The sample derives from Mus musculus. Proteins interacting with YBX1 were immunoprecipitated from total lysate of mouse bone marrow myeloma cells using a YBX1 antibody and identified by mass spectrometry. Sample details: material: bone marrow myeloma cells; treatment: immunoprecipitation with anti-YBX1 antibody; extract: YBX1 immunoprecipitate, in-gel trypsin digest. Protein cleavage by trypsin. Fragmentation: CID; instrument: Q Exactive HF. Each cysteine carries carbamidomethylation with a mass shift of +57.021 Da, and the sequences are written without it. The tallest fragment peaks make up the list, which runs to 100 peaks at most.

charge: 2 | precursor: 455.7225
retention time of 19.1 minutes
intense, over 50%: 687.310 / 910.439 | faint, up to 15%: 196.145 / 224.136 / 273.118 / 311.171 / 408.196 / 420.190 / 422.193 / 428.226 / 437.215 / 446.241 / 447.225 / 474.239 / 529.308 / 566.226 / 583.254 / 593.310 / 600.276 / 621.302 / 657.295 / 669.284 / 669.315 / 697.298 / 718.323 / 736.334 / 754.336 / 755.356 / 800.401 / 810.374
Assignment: unassigned
Measured neutral mass: 909.430 Da